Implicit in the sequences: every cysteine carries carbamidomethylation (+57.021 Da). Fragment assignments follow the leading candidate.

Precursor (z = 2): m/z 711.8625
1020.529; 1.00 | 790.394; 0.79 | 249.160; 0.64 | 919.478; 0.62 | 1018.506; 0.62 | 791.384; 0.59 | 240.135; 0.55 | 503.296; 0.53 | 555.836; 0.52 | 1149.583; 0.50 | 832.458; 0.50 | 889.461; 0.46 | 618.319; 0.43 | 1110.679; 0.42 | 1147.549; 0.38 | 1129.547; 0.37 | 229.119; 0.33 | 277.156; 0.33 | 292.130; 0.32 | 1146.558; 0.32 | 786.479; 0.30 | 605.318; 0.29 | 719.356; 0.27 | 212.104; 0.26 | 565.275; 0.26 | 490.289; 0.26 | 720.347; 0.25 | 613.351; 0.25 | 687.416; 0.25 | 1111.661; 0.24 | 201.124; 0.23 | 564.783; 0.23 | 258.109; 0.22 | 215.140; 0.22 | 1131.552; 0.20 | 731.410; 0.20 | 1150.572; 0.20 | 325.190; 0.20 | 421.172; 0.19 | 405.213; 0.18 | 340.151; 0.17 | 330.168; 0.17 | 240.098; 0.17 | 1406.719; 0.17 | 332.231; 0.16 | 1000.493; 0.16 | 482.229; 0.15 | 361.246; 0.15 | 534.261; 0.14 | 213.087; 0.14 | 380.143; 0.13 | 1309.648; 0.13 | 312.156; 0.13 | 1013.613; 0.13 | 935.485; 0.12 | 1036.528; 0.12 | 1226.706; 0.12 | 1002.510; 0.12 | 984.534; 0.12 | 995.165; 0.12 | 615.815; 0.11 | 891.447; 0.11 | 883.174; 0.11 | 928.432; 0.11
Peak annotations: 249.160 (a2) | 277.156 (b2) | 361.246 (y3) | 405.213 (b3) | 421.172 (internal YQE) | 490.289 (y4) | 534.261 (b4) | 564.783 (y10-H2O++) | 565.275 (y10-NH3++) | 605.318 (y5) | 719.356 (y6) | 790.394 (y7) | 889.461 (y8) | 1000.493 (y9-H2O) | 1018.506 (y9) | 1129.547 (y10-NH3) | 1146.558 (y10) | 1309.648 (y11)
Candidate: IYQEVANDETLK (99%)
Modifications: none; Calculated monoisotopic mass: 1421.7038 Da; Error: +4.7 ppm; Matched intensity: 32%; Bonds covered: 9 of 11; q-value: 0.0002; Neutral mass: 1421.710 Da

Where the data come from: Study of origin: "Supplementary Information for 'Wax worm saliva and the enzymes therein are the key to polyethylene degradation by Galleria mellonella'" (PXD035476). The material is from Galleria mellonella. The study asks whether wax worm (Galleria mellonella larva) saliva and its enzymes oxidize and depolymerize polyethylene. Saliva proteins were profiled by shotgun proteomics, and fractions from size exclusion and ion exchange chromatography were analysed to narrow down candidate oxidases. Sample conditions: material: saliva; time: larva; medium: beeswax. Protease for the digest: trypsin. These spectra were measured on Q Exactive HF.